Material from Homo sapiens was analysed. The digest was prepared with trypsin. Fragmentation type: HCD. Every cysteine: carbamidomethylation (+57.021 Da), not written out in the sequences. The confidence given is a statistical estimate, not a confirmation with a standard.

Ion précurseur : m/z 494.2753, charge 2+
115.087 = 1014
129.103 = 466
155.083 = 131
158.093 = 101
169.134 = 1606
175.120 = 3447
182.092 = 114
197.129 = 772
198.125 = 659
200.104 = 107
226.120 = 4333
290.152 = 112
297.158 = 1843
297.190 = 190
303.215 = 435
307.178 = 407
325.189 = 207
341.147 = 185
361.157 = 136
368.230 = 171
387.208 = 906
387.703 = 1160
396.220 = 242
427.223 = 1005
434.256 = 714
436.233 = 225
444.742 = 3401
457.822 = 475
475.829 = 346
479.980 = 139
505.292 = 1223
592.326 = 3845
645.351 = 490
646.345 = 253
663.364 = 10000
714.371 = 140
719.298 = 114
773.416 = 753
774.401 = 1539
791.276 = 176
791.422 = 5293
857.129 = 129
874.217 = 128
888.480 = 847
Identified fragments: 175.120 [y1 +R], 303.215 [y2 +K], 434.256 [y3 +M], 505.292 [y4 +A], 592.326 [y5 +S], 663.364 [y6 +A], 791.422 [y7 +Q], 888.480 [y8 +P], 444.742 [y8++], 197.129 [b2 +VP], 325.189 [b3 +Q], 158.093 [y1-NH3], 645.351 [y6-H2O], 773.416 [y7-H2O], 774.401 [y7-NH3], 387.208 [y7-H2O++], 387.703 [y7-NH3++], 436.233 [y8-NH3++], 307.178 [b3-H2O], 169.134 [a2], 297.190 [a3], 198.125 [int PQ-CO], 200.104 [int QA], 226.120 [int PQ], 297.158 [int PQA], 361.157 [int ASAM]
Plausible peptides:
#1 VPQASAMKR 0.99
Mods: none; Formula: C41H74N14O12S; Intensity explained: 89%; Backbone bonds with an ion: 8 of 8; Species: Homo sapiens